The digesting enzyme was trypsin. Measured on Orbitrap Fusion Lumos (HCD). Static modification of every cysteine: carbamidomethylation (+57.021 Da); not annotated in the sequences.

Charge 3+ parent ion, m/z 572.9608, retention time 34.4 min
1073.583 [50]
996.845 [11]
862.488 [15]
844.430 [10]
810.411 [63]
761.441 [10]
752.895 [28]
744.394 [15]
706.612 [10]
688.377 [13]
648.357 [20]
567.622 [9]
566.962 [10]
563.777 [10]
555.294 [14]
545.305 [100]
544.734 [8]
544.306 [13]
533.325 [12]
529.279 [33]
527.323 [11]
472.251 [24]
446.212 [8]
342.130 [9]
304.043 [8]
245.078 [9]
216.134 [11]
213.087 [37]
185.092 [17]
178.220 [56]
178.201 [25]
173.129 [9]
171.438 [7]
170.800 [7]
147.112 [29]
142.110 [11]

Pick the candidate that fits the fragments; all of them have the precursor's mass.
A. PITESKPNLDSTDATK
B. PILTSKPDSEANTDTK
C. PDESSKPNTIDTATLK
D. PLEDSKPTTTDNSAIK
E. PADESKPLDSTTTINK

Best fit: C
Matches among the b and y ions: 2 for A, 2 for B, 11 for C, 2 for D and 2 for E.

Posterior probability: 0.99
Labelled peaks: 147.11 y1+, 185.09 a2+, 213.09 b2+, 216.13 int SK, 245.08 int DE, 342.13 b3+, 533.33 y5+, 566.96 precursor-H2O+++, 648.36 y6+, 688.38 y13++, 752.90 y14++, 761.44 y7+, 810.41 y15++, 862.49 y8+, 1073.58 y10+